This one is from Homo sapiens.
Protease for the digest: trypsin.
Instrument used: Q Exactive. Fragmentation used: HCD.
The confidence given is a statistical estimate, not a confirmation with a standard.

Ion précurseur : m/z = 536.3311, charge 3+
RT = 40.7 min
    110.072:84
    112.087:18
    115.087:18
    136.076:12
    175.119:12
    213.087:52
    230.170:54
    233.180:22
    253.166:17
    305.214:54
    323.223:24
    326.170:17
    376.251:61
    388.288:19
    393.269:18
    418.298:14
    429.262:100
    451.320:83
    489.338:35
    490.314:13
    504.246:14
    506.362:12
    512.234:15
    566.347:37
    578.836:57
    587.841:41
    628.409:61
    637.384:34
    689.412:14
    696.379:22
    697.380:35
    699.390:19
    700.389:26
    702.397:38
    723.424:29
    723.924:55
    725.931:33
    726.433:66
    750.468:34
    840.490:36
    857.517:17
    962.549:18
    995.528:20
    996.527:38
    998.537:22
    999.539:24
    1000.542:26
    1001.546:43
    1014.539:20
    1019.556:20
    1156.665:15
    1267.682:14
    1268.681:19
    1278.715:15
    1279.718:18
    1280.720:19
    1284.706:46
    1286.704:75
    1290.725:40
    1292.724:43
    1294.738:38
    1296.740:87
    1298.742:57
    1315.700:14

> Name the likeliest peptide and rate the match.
{"(+304.21)-ALRPDLADK(+304.21)": "99%"}

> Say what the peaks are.
451.32  y(1)
566.35  y(2)
637.38  y(3)
750.47  y(4)
962.55  y(6)
376.25  b(1)
489.34  b(2)
323.22  b(3)^2+
857.52  b(5)
429.26  b(5)^2+
1156.67  b(8)
578.84  b(8)^2+
628.41  b(3)-NH3
840.49  b(5)-NH3
326.17  internal PDL
512.23  internal PDLAD
112.09  imm(R-NH3)
305.21  cleaved tag

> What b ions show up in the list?
b1, b2, b3, b5 and b8.

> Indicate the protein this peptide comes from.
5'(3')-deoxyribonucleotidase, cytosolic type (NT5C, Q8TCD5), residues 52 to 60.

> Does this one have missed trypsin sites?
No site was missed.